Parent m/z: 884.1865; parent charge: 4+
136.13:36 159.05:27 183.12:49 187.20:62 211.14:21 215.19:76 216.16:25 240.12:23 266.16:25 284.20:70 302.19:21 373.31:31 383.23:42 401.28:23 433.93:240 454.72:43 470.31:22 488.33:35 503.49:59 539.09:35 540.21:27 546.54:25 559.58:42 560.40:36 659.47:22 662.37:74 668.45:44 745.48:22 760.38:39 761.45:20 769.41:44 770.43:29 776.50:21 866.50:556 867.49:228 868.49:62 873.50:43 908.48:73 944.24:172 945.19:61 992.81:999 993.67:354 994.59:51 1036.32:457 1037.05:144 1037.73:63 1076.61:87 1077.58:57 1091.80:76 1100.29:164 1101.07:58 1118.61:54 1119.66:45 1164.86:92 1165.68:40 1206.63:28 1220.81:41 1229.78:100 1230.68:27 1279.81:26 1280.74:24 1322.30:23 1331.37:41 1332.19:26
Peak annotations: 668.45 y5+ | 769.41 y6+ +T | 866.50 y7+ +P | 433.93 y7++ | 1076.61 y9+ +PI | 944.24 y16++ | 992.81 y17++ +P | 1036.32 y18++ +S | 1100.29 y19++ +Q | 1164.86 y20++ +E | 1279.81 y22++ +TE | 1331.37 y23++ +C | 215.19 b2+ +IT | 302.19 b3+ +S | 401.28 b4+ +V | 488.33 b5+ +S | 760.38 b8+ +TGN | 873.50 b9+ +L | 1206.63 b12+ +CTE | 1229.78 b23++ | 284.20 b3-H2O+ | 383.23 b4-H2O+ | 470.31 b5-H2O+ | 187.20 a2+ | 136.13 Y immonium | 761.45 b8+ 13C | 867.49 y7+ 13C
Candidate: ITSVSTGNLCTEEQSPPPRPEAYPIPTQTYTR (confidence 99%)
Mods: none | Elemental formula: C153H241N41O53S | Theoretical neutral mass: 3532.7144 Da | Mass error: +0.7 ppm | Matched intensity: 66% | Cleavages seen: 16 of 31 | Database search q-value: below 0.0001 | From protein: Afadin (Afdn, Q9QZQ1) | Residues: 1197-1228 | Neutral mass: 3532.717 Da | Order not shown by the fragments: I1-T2, T6-N8, T11-E12, P17-Y23, P24-I25, Q28-R32

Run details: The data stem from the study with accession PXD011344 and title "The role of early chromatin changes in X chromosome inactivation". Source organism: Mus musculus. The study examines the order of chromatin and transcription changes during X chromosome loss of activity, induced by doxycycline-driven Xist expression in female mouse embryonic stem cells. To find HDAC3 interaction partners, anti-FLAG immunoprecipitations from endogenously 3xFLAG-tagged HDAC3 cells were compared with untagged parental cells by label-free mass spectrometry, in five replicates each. Sample details: strain: TX1072 female embryonic stem cell line or derived clone; material: embryonic stem cell nuclear extract; extract: anti-FLAG immunoprecipitation, on-bead digest. Protein digestion was performed with trypsin. The instrument in this experiment was Orbitrap Fusion; ions were fragmented by HCD. Low-resolution MS/MS; allow 0.5 m/z on fragment masses.